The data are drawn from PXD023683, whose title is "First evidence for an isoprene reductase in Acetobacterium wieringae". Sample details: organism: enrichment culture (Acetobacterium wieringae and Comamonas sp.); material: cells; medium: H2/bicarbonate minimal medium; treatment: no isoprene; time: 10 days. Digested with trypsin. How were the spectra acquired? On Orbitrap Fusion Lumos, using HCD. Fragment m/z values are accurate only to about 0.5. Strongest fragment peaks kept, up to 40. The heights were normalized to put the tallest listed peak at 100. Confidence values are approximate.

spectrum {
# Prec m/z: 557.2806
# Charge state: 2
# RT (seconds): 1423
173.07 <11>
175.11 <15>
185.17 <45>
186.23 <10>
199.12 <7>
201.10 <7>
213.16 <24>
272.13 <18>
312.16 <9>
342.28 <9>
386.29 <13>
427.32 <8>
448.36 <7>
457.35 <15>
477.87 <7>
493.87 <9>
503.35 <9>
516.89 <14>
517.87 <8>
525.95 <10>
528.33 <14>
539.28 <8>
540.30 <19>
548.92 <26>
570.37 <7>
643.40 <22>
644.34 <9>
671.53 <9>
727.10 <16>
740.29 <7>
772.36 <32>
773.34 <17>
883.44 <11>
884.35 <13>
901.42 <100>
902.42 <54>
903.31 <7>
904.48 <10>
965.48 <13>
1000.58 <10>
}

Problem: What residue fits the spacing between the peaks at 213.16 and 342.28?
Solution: Difference 129.12, in line with glutamate (E) (residue mass 129.04).

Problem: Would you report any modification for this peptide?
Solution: None.

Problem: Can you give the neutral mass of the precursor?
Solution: M = (m/z − 1.00728) × 2 = 1112.547 Da.

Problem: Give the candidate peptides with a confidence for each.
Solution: LVEEDAANPR (0.99)

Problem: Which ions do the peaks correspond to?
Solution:
175.11,y_1+
185.17,a_2+
213.16,b_2+
272.13,y_2+
342.28,b_3+
386.29,y_3+
457.35,y_4+
528.33,y_5+
643.40,y_6+
644.34,y_6+ iso1
772.36,y_7+
773.34,y_7+ iso1
883.44,y_8-H2O+
884.35,y_8-NH3+
901.42,y_8+
902.42,y_8+ iso1
1000.58,y_9+

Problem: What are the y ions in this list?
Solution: y1, y2, y3, y4, y5, y6, y7, y8 and y9.